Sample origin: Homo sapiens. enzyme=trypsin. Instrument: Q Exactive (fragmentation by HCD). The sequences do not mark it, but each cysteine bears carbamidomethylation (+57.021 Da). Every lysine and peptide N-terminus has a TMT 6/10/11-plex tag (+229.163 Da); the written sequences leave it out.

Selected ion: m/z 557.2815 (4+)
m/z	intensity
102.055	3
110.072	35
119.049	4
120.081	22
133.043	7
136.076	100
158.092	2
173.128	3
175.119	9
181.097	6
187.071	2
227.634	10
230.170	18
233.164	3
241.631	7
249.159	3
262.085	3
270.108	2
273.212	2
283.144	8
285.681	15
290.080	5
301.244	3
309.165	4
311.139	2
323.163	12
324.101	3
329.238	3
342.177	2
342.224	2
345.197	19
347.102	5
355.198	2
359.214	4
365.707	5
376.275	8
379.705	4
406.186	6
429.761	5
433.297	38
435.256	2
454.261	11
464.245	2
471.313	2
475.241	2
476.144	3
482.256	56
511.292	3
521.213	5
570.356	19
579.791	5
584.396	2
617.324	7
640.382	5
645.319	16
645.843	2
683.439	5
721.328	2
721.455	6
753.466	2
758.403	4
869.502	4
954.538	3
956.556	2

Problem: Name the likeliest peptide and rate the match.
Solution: DHYIFYCEGELHGK (prob. 99%)

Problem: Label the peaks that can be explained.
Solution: 102.055 is imm(E), 110.072 is imm(H), 120.081 is imm(F), 133.043 is imm(C(cam)), 136.076 is imm(Y), 187.071 is int. EG, 230.170 is cleaved tag, 241.631 is b(2)^2, 262.085 is int. CE-CO, 283.144 is int. FY-CO, 285.681 is y(3)^2, 290.080 is int. CE, 311.139 is int. FY, 323.163 is b(3)^2, 324.101 is int. YC, 342.224 is y(4)^2, 345.197 is b(1), 347.102 is int. CEG, 376.275 is y(1), 379.705 is b(4)^2, 433.297 is y(2), 435.256 is y(6)^2, 454.261 is a(2), 464.245 is b(2)-H2O, 476.144 is int. CEGE, 482.256 is b(2), 570.356 is y(3), 579.791 is y(8)^2, 617.324 is a(3), 645.319 is b(3), 683.439 is y(4), 758.403 is b(4), 869.502 is y(6)

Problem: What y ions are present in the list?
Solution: y1, y2, y3, y4, y6 and y8.

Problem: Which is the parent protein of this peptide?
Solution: Lipocalin-1 (LCN1, P31025), residues 113 to 126.

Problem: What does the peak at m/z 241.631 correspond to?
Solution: You are looking at b(2)^2 at m/z 241.631, which corresponds to the first 2 residues (DH), charge 2+.